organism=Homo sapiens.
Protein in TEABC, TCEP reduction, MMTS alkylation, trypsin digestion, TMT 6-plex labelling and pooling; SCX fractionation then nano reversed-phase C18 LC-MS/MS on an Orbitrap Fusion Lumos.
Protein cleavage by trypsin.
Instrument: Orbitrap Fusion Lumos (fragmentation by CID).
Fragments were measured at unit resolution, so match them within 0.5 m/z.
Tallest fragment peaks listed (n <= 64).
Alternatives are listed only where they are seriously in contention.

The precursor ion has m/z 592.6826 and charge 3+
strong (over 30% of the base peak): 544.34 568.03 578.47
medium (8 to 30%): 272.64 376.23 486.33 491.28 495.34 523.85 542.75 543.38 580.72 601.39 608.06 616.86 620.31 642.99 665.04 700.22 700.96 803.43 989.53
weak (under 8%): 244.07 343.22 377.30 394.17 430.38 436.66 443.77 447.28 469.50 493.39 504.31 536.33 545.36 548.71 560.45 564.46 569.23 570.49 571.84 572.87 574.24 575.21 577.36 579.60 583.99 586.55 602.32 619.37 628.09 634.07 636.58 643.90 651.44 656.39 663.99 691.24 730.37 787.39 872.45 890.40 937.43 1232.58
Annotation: {"272.64": "y3^2 or b3^2", "376.23": "y1", "377.30": "y1+i", "394.17": "y6^2", "443.77": "y7^2", "447.28": "y2", "486.33": "b7-H2O^2", "495.34": "b7^2", "523.85": "b8^2", "543.38": "b3", "544.34": "y3", "545.36": "y3+i", "601.39": "y4", "602.32": "y4+i", "616.86": "b10^2", "656.39": "b4", "700.96": "b12^2", "730.37": "y5", "787.39": "y6", "803.43": "b5", "872.45": "b6-H2O", "890.40": "b6", "989.53": "b7", "1232.58": "b10"}
Leading candidate: (tmt)-AIELFSVGQ(deam)GPAK(tmt) (0.98)
PTMs: a TMT 6/10/11-plex tag on the N-terminus, deamidation on Q9 and a TMT 6/10/11-plex tag on K13; Theoretical neutral mass: 1775.0235 Da; Intensity explained: 42%; Bonds covered: 10 of 12; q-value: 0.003; Protein match: Glycylpeptide N-tetradecanoyltransferase 1 (NMT1, P30419); Order not shown by the fragments: A1-E3